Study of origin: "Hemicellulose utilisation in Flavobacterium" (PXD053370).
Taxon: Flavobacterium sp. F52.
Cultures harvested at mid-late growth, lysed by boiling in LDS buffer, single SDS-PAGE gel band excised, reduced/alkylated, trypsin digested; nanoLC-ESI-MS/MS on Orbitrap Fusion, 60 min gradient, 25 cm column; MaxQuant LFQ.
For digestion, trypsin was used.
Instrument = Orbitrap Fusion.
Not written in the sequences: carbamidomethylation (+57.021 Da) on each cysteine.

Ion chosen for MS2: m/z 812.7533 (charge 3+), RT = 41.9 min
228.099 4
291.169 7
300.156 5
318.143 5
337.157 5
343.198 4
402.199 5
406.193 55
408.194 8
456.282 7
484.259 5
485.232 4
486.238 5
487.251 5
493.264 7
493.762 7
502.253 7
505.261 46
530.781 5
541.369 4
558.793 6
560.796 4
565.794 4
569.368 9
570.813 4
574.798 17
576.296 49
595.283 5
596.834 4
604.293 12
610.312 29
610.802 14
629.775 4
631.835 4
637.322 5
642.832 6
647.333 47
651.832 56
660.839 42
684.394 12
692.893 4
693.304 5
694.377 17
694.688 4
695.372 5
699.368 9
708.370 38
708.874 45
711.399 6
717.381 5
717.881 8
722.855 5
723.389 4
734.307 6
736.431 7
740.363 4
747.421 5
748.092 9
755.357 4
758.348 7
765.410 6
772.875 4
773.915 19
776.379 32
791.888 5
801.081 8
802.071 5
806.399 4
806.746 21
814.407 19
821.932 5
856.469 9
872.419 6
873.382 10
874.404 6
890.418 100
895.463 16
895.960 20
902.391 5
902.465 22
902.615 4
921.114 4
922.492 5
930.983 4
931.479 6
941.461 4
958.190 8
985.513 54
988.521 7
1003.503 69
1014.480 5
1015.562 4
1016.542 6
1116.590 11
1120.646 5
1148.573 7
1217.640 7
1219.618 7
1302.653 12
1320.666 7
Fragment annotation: y3 = 291.169; y4 = 406.193; y5 = 505.261; y6 = 576.296; y7 = 647.333; y8 = 776.379; y9 = 890.418; y10 = 1003.503; y10(2+) = 502.253; y11 = 1116.590; y11(2+) = 558.793; y12 = 1217.640; b3 = 343.198; b4 = 456.282; b5 = 569.368; b6 = 684.394; b8 = 856.469; b9 = 985.513; b9(2+) = 493.264; b10 = 1148.573; b10(2+) = 574.798; b11 = 1219.618; b11(2+) = 610.312; b12 = 1320.666; b12(2+) = 660.839; b13(2+) = 717.381; b14(2+) = 773.915; b16(2+) = 895.463; b17(2+) = 930.983; y5-18 = 487.251; y9-18 = 872.419; y9-17 = 873.382; b9-18(2+) = 484.259; b10-18(2+) = 565.794; b12-18 = 1302.653; b12-18(2+) = 651.832; b13-18(2+) = 708.370; b13-17(2+) = 708.874; b14-17(2+) = 765.410; b15-18(2+) = 821.932; a5 = 541.369; p-18(3+) = 806.746; internal-LDA = 300.156; b9(2+) iso1 = 493.762; b13(2+) iso1 = 717.881; b16(2+) iso1 = 895.960; b17(2+) iso1 = 931.479
Best hit: KVDLLDATEYATILNEAAVN(deam)SGK, probability 0.98
PTMs: deamidation on N20; Theoretical neutral mass: 2435.2432 Da; Mass error: -2.1 ppm; Explained intensity: 74%; Backbone bonds with an ion: 17 of 22